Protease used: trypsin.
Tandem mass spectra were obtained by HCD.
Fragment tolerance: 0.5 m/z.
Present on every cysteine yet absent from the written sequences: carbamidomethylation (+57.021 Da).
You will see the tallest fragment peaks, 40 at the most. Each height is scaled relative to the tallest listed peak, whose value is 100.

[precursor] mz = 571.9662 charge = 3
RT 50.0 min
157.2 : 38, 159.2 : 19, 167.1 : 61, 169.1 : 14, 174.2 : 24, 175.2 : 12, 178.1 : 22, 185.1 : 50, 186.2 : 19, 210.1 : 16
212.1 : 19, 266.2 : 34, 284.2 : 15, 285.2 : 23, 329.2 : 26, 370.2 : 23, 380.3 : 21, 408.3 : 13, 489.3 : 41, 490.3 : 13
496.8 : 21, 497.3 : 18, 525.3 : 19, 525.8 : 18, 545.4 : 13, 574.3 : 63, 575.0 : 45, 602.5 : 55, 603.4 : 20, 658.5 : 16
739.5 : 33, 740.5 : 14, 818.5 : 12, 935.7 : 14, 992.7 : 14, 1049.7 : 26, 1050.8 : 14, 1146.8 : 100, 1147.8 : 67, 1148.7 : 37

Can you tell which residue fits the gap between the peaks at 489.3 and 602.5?
That is a gap of 113.2, so it matches leucine or isoleucine (L/I) (residue mass 113.1).

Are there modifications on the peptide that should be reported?
No modifications to list.

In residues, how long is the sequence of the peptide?
17 residues in total.

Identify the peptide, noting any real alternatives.
VGQPSVPGGPVHLCPGR
Confidence in the match: 99%

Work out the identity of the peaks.
329.2 is y3; 489.3 is y4; 602.5 is y5; 739.5 is y6; 370.2 is y6++; 935.7 is y8; 992.7 is y9; 496.8 is y9++; 1049.7 is y10; 525.3 is y10++; 1146.8 is y11; 157.2 is b2; 285.2 is b3; 490.3 is y4 M+1; 603.4 is y5 M+1; 740.5 is y6 M+1; 1050.8 is y10 M+1; 1147.8 is y11 M+1

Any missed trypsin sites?
None.

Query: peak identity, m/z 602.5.
m/z 602.5 is assigned as y5, that is, the last 5 residues (LCPGR), charge 1+.